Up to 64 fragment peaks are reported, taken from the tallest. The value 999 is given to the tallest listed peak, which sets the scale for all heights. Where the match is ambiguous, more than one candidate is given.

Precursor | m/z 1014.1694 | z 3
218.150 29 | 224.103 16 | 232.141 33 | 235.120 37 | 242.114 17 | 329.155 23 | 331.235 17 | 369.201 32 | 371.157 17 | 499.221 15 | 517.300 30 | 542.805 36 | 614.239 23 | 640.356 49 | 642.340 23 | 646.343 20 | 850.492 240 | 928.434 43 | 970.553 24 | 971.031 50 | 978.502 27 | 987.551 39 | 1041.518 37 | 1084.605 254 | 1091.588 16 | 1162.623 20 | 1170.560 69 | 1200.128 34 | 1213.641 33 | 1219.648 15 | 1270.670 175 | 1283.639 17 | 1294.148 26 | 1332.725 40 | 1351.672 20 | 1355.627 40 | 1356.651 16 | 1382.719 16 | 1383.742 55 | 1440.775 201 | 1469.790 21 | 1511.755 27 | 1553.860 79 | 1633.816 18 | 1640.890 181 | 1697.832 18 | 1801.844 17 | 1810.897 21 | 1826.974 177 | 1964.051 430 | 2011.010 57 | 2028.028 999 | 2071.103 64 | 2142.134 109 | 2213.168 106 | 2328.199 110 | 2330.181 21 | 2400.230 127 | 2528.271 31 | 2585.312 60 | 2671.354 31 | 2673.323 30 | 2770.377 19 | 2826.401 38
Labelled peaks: 224.103 int. GPS-18, 232.141 y2, 235.120 int. PH, 242.114 int. GPS, 369.201 y3, 371.157 int. PSGE, 542.805 y10^2+, 640.356 y6, 850.492 y8, 987.551 y9, 1084.605 y10, 1200.128 y23^2+, 1213.641 y11, 1270.670 y12, 1383.742 y13, 1440.775 y14, 1553.860 y15, 1640.890 y16, 1826.974 y17, 2071.103 y19, 2142.134 y20, 2213.168 y21, 2328.199 y22, 2528.271 y24, 2585.312 y25, 2826.401 y28
Putative IDs:
- VDGPSGEADAAMLWSLGLGEPHPISALHGR, 99%
PTMs: none | Intensity explained: 47% | Cleavages seen: 21 of 29 | Source protein: GTPase Der (der, A0ABY3ZAF7) | Position in protein: 166-195 | Protein's organism: Streptomyces rimosus | Observed mass: 3039.486 Da | Order not shown by the fragments: V1-D2, G3-S5, M12-L13, P23-I24, S25-L27, G29-R30

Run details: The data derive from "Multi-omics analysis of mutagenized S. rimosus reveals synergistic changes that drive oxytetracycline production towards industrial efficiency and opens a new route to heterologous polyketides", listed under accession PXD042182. Species: Streptomyces rimosus subsp. rimosus. The sample: material: cells. The digest was prepared with trypsin. Run on Q Exactive HF. Processing: isotope clusters collapsed and converted to charge 1; other peaks left as measured.